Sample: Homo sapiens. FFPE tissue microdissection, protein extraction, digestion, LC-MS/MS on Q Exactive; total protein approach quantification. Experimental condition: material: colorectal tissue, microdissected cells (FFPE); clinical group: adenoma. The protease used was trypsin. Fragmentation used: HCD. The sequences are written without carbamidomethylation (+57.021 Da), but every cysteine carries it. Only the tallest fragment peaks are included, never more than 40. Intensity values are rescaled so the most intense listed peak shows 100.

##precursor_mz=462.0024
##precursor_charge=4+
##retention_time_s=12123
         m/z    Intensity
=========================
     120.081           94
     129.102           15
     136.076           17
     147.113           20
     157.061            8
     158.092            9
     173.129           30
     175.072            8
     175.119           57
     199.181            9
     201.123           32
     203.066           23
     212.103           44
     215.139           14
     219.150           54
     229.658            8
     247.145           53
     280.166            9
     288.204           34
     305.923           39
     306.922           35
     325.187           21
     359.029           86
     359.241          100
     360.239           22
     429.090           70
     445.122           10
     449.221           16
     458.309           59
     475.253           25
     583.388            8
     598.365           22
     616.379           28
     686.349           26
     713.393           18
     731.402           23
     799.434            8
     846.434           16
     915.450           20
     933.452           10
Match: VFLDPNILSDDGTVALR
Estimated confidence: 99%
Molecular formula: C82H133N21O27 | Intensity explained: 68% | Bond coverage: 11 of 16 | Organism: Homo sapiens | Neutral mass: 1843.980 Da
Marked peaks:
ion	m/z
F immonium	120.081
y1-NH3	158.092
internal-LS-CO	173.129
internal-SD-CO	175.072
y1	175.119
internal-LS	201.123
internal-SD	203.066
internal-PN	212.103
a2	219.150
y4++	229.658
b2	247.145
y2	288.204
internal-PNI	325.187
y3	359.241
y4	458.309
b4	475.253
y6-H2O	598.365
y6	616.379
b6	686.349
y7-H2O	713.393
y7	731.402
b7	799.434
y8	846.434
y9-H2O	915.450